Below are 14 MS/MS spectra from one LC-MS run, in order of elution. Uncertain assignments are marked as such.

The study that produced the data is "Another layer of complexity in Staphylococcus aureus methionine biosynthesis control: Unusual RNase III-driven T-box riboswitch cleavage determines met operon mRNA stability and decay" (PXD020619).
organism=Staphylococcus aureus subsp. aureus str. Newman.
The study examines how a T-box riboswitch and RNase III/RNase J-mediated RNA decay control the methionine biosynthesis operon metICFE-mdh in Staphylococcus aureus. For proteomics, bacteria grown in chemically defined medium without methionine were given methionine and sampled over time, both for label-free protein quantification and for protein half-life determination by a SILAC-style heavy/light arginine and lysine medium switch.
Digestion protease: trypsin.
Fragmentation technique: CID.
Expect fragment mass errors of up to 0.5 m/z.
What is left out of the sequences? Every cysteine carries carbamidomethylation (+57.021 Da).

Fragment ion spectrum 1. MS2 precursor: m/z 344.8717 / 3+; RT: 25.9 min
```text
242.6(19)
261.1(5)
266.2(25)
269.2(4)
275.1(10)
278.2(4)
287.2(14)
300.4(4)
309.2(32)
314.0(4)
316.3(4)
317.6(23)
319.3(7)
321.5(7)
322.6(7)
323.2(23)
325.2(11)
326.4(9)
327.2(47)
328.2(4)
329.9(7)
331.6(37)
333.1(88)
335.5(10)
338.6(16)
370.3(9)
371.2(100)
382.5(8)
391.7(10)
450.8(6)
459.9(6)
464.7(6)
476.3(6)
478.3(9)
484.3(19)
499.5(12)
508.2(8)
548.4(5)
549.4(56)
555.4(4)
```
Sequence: NK[Label:13C(6)15N(2)]LNALTDK[Label:13C(6)15N(2)] 98%
Formula: C31[13C]12H77N9[15N]4O15 | Order not fixed by the main ion series: D8-K9
Interpreted peaks: 242.6 [y4(2+)]; 266.2 [b5-H2O(2+)]; 275.1 [b5(2+)]; 278.2 [y5(2+)]; 331.6 [b6(2+)]; 335.5 [y6(2+)]; 371.2 [y3]; 382.5 [b7(2+)]; 391.7 [y7(2+)]; 459.9 [y8(2+)]; 478.3 [b4]; 484.3 [y4]; 549.4 [b5]; 555.4 [y5]

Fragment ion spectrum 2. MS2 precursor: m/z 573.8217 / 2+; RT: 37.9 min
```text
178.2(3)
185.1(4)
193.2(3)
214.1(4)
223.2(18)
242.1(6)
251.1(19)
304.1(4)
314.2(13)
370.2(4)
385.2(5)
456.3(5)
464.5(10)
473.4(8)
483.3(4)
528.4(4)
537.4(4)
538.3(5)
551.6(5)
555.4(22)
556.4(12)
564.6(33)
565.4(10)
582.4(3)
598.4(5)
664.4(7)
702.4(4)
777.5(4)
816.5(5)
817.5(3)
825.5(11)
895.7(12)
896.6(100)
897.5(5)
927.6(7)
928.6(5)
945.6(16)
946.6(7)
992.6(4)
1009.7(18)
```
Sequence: HIANEVLGSAK[Label:13C(6)15N(2)] 99%
Formula: C43[13C]6H83N13[15N]2O16 | Order not fixed by the main ion series: N4-E5, G8-K11
Interpreted peaks: 223.2 [a2]; 251.1 [b2]; 304.1 [b3-H2O]; 370.2 [y4]; 483.3 [y5]; 537.4 [a5]; 564.6 [precursor-H2O(2+)]; 582.4 [y6]; 664.4 [b6]; 777.5 [b7]; 816.5 [b8-H2O]; 825.5 [y8]; 896.6 [y9]; 897.5 [y9 M+1]; 1009.7 [y10]

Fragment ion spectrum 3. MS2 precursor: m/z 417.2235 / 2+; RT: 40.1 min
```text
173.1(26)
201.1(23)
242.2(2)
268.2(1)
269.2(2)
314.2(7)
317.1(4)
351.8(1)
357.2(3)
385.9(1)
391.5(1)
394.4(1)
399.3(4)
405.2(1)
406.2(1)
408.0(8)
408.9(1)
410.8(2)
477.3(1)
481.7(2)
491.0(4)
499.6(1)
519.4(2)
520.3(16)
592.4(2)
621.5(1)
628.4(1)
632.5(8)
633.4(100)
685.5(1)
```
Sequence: TVLYDGR[Label:13C(6)15N(4)] 98%
Formula: C30[13C]6H58N6[15N]4O12 | Order not fixed by the main ion series: T1-V2, G6-R7
Interpreted peaks: 173.1 [a2]; 201.1 [b2]; 242.2 [y2]; 314.2 [b3]; 317.1 [y5(2+)]; 357.2 [y3]; 408.0 [precursor-H2O(2+)]; 520.3 [y4]; 592.4 [b5]; 633.4 [y5]

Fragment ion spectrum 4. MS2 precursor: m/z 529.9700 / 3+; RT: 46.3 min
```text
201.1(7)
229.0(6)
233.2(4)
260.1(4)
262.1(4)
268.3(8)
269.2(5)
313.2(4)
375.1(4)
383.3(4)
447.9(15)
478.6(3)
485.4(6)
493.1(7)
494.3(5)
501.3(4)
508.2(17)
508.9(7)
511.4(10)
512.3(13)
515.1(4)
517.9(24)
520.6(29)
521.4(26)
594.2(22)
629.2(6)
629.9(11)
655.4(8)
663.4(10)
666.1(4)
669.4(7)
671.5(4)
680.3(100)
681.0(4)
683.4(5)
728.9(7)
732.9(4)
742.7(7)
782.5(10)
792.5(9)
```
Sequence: DLTAPTAVK[Label:13C(6)15N(2)]PTTSAAK[Label:13C(6)15N(2)] 85%
Formula: C56[13C]12H118N14[15N]4O24 | Order not fixed by the main ion series: D1-L2, A4-K9, P10-T11, T12-K16
Interpreted peaks: 229.0 [b2]; 383.3 [b4-H2O]; 485.4 [y5]; 629.9 [y13(2+)]; 680.3 [y14(2+)]; 683.4 [y7]

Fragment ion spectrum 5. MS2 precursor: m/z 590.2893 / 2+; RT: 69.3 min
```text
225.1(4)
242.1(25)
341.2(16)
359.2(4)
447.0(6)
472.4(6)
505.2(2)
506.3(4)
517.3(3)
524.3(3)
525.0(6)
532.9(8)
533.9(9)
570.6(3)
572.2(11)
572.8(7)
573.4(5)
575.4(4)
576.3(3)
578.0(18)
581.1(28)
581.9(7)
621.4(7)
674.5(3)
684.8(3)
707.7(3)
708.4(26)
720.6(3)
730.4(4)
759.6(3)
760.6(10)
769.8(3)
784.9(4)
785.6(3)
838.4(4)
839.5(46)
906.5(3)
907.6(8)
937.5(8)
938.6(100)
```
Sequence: IQVMSDFSSR[Label:13C(6)15N(4)] 99%
Formula: C43[13C]6H80N10[15N]4O17S | Order not fixed by the main ion series: S8-R10
Interpreted peaks: 225.1 [b2-NH3]; 242.1 [b2]; 341.2 [b3 or y3-H2O]; 359.2 [y3]; 472.4 [b4]; 506.3 [y4]; 533.9 [y9(2+)]; 581.1 [precursor-H2O(2+)]; 621.4 [y5]; 674.5 [b6]; 708.4 [y6]; 839.5 [y7]; 938.6 [y8]

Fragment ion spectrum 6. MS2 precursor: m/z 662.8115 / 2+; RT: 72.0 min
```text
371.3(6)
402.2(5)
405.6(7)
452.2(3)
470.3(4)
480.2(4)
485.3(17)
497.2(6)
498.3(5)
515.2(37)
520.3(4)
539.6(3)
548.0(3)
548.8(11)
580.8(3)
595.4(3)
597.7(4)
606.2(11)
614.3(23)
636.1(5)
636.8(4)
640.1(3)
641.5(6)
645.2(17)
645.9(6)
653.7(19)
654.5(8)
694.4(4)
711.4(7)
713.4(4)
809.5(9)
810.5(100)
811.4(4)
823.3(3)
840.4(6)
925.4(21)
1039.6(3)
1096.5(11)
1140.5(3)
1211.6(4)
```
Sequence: IDGNDPVENWR[Label:13C(6)15N(4)] 99%
Formula: C50[13C]6H83N13[15N]4O20 | Order not fixed by the main ion series: none
Interpreted peaks: 371.3 [y2]; 485.3 [y3]; 497.2 [b5-H2O]; 515.2 [b5]; 520.3 [y8(2+)]; 548.8 [y9(2+)]; 595.4 [b6-NH3]; 606.2 [y10(2+)]; 614.3 [y4]; 653.7 [precursor-H2O(2+)]; 694.4 [b7-NH3]; 711.4 [b7]; 713.4 [y5]; 810.5 [y6]; 811.4 [y6 M+1]; 823.3 [b8-NH3]; 840.4 [b8]; 925.4 [y7]; 1039.6 [y8]; 1096.5 [y9]; 1140.5 [b10]; 1211.6 [y10]

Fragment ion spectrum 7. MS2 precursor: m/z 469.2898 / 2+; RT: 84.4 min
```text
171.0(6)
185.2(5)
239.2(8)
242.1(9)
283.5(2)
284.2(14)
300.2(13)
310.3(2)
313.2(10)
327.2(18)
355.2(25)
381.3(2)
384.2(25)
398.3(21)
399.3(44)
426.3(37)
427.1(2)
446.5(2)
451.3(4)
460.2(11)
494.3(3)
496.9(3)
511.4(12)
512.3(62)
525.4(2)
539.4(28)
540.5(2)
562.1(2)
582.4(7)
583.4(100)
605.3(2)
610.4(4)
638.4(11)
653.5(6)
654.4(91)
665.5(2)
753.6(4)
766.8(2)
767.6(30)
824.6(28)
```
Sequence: IGLAALVDR[Label:13C(6)15N(4)] 99%
Formula: C35[13C]6H74N8[15N]4O12 | Order not fixed by the main ion series: none
Interpreted peaks: 171.0 [b2]; 185.2 [y1]; 284.2 [b3]; 300.2 [y2]; 355.2 [b4]; 381.3 [y3-H2O]; 384.2 [y7(2+)]; 399.3 [y3]; 426.3 [b5]; 427.1 [b5 M+1]; 460.2 [precursor-H2O(2+)]; 494.3 [y4-H2O]; 511.4 [a6]; 512.3 [y4]; 539.4 [b6]; 540.5 [b6 M+1]; 583.4 [y5]; 610.4 [a7]; 638.4 [b7]; 654.4 [y6]; 753.6 [b8]; 767.6 [y7]; 824.6 [y8]

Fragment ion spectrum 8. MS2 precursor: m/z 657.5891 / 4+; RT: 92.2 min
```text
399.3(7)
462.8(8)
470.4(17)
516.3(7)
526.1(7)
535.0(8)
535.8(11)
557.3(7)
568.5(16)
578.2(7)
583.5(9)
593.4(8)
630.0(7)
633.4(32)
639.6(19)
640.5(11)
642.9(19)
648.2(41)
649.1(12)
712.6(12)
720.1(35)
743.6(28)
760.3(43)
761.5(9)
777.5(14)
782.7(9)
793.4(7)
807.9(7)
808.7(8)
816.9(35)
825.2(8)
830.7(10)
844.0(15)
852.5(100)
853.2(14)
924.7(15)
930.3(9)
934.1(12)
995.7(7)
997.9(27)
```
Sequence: AR[Label:13C(6)15N(4)]EELSSDK[Label:13C(6)15N(2)]LEENIAYQYATIR[Label:13C(6)15N(4)] 90%
Formula: C94[13C]18H179N21[15N]10O40 | Order not fixed by the main ion series: A1-N13, T20-R22
Interpreted peaks: 399.3 [y3]; 462.8 [y7(2+)]; 470.4 [y4]; 630.0 [b11-H2O(2+)]; 633.4 [y5]; 720.1 [b18(3+)]; 760.3 [b13(2+)]; 807.9 [b14-H2O(2+)]; 816.9 [b14(2+)]; 852.5 [b15(2+)]; 924.7 [y7]; 934.1 [b16(2+)]; 995.7 [y8]

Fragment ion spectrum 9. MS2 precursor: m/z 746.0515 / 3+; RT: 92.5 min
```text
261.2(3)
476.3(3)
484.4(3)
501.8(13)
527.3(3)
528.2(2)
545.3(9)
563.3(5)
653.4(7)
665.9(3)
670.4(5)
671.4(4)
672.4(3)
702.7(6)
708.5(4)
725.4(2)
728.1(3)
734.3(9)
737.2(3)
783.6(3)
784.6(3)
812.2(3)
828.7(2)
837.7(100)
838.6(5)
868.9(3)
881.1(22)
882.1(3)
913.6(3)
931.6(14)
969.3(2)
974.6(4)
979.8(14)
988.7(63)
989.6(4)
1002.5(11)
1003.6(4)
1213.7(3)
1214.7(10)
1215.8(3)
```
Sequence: LFNTSPVFSQIPGPNHVESR[Label:13C(6)15N(4)] 90%
Formula: C94[13C]6H152N24[15N]4O30 | Order not fixed by the main ion series: L1-F2, P6-F8, S9-I11, P12-H16, V17-R20
Interpreted peaks: 261.2 [b2]; 476.3 [b4]; 501.8 [y9(2+)]; 545.3 [b5-H2O]; 563.3 [b5]; 665.9 [y12(2+)]; 734.3 [y6-NH3 or b14-H2O(2+)]; 837.7 [y15(2+)]; 868.9 [b16(2+)]; 881.1 [y16(2+)]; 931.6 [y17(2+)]; 979.8 [y18-H2O(2+) or y18-NH3(2+)]; 988.7 [y18(2+)]; 1002.5 [y9]; 1003.6 [y9 M+1]

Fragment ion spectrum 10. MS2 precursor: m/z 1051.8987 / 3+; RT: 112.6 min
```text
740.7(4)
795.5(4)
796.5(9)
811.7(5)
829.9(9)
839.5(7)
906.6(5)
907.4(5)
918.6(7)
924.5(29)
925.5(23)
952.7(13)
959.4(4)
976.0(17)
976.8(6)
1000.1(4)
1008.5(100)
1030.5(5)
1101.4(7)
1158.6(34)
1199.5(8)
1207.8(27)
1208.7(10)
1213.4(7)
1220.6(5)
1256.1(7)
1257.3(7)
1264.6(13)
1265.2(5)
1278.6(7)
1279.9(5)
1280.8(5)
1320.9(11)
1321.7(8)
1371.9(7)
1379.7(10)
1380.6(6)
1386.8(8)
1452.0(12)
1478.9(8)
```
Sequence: ALDLTLLVNDK[Label:13C(6)15N(2)]DASPTVTAFK[Label:13C(6)15N(2)]PNTNDEVK[Label:13C(6)15N(2)] 90%
Formula: C119[13C]18H225N29[15N]6O48 | Order not fixed by the main ion series: A1-T5, N9-T16, A19-K21, P22-K29
Interpreted peaks: 839.5 [b8]; 924.5 [y8]; 1158.6 [y21(2+)]; 1207.8 [y22(2+)]; 1264.6 [y23(2+)]; 1278.6 [y11]; 1320.9 [y24(2+)]; 1379.7 [y12]; 1380.6 [y12 M+1]; 1478.9 [y13]

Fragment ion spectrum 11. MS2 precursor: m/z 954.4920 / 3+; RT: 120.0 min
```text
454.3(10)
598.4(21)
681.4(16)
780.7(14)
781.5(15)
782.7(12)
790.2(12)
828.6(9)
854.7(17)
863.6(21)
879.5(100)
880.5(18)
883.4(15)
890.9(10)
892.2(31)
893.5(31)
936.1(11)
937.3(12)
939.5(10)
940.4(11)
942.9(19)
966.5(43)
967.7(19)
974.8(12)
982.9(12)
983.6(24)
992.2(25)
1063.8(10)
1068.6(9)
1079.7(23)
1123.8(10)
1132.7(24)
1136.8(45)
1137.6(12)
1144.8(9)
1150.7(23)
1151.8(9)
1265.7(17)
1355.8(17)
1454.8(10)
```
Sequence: QFLGQMDK[Label:13C(6)15N(2)]PDVDTIEGLSPAISIDQK[Label:13C(6)15N(2)] 90%
Formula: C112[13C]12H201N27[15N]4O43S | Order not fixed by the main ion series: Q1-Q5, M6-I14, P19-I21, S22-K26
Interpreted peaks: 598.4 [y5]; 790.2 [b14-H2O(2+)]; 854.7 [b15-H2O(2+)]; 863.6 [b15(2+)]; 879.5 [y8]; 880.5 [y8 M+1]; 892.2 [b16(2+)]; 939.5 [b8-NH3 or b17-H2O(2+)]; 966.5 [y9]; 967.7 [y9 M+1]; 992.2 [b18(2+)]; 1079.7 [y10]; 1123.8 [b21-H2O(2+)]; 1132.7 [b21(2+)]; 1136.8 [y11]; 1144.8 [y21(2+)]; 1265.7 [y12]

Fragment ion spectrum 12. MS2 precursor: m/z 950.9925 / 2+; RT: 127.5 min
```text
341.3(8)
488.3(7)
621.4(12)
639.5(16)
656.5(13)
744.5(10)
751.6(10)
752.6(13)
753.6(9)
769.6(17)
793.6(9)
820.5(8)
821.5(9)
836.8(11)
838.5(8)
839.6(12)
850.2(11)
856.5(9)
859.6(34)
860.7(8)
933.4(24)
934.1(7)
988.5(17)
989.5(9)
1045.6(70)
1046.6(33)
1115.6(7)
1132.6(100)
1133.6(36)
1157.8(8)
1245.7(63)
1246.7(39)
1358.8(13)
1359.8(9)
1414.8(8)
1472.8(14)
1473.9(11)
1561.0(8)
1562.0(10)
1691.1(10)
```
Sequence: TTLLNILSGEDQQFEGK[Label:13C(6)15N(2)] 99%
Formula: C76[13C]6H133N19[15N]2O30 | Order not fixed by the main ion series: E15-K17
Interpreted peaks: 341.3 [y3]; 488.3 [y4]; 639.5 [b6-NH3]; 656.5 [b6]; 744.5 [y6]; 751.6 [b7-H2O]; 752.6 [b7-NH3]; 769.6 [b7]; 793.6 [y14(2+)]; 838.5 [b8-H2O]; 839.6 [b8-NH3]; 850.2 [y15(2+)]; 856.5 [b8]; 859.6 [y7]; 860.7 [y7 M+1]; 988.5 [y8]; 989.5 [y8 M+1]; 1045.6 [y9]; 1046.6 [y9 M+1]; 1115.6 [y10-NH3]; 1132.6 [y10]; 1133.6 [y10 M+1]; 1157.8 [b11]; 1245.7 [y11]; 1246.7 [y11 M+1]; 1358.8 [y12]; 1359.8 [y12 M+1]; 1472.8 [y13]; 1473.9 [y13 M+1]; 1561.0 [b14]

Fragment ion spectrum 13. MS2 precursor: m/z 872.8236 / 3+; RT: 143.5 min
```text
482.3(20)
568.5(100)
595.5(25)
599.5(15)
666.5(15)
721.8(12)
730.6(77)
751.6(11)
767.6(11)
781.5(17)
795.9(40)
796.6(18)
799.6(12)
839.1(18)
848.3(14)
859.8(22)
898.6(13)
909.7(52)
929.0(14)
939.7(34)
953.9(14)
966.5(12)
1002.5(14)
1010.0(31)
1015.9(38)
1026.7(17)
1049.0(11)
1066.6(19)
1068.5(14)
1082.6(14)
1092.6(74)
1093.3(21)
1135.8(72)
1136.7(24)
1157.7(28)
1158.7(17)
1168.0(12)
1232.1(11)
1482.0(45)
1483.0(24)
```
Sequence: GIDSLLSIVQMPGGIPVATTAIGAAGAK[Label:13C(6)15N(2)] 45%; alternatively GLDSLLSIVQMPGGIPVATTAIGAAGAK[Label:13C(6)15N(2)] 45%
Interpreted peaks, assuming the first: 482.3 [y6]; 568.5 [y13(2+)]; 595.5 [y7]; 599.5 [b6]; 666.5 [y8]; 721.8 [y17-H2O(2+)]; 730.6 [y17(2+)]; 767.6 [y9]; 795.9 [y18(2+)]; 799.6 [b8]; 898.6 [b9]; 909.7 [y20(2+)]; 939.7 [y11]; 966.5 [y21(2+)]; 1010.0 [y22(2+)]; 1026.7 [b10]; 1068.5 [b22(2+)]; 1135.8 [y13]; 1136.7 [y13 M+1]; 1157.7 [b11]; 1158.7 [b11 M+1]; 1168.0 [b25(2+)]; 1232.1 [b27(2+)]; 1482.0 [b15]; 1483.0 [b15 M+1]

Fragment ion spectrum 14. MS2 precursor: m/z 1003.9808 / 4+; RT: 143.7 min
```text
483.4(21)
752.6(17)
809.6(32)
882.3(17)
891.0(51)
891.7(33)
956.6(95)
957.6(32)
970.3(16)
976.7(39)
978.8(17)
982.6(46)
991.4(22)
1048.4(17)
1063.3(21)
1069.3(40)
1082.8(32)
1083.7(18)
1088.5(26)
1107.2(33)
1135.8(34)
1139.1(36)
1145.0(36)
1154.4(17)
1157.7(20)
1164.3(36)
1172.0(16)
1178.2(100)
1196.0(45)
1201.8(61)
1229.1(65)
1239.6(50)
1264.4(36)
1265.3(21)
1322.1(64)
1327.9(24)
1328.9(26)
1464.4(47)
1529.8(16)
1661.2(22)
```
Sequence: HMNPCGVGIGDTIEQAFQHAYEADSQSIFGGIVALNR[Label:13C(6)15N(4)] 90%
Formula: C167[13C]6H264N46[15N]4O56S2 | Order not fixed by the main ion series: H1-T12, I13-Q18, H19-A20, E22-A23, D24-S27, I32-V33, A34-R37
Interpreted peaks: 483.4 [y4]; 752.6 [y7]; 809.6 [y8]; 956.6 [y9]; 957.6 [y9 M+1]; 970.3 [b18-NH3(2+)]; 978.8 [b18(2+)]; 982.6 [b27(3+)]; 1048.4 [y29-H2O(3+)]; 1082.8 [b20(2+)]; 1107.2 [b31(3+)]; 1164.3 [b21(2+)]; 1239.6 [b12]; 1264.4 [b23(2+)]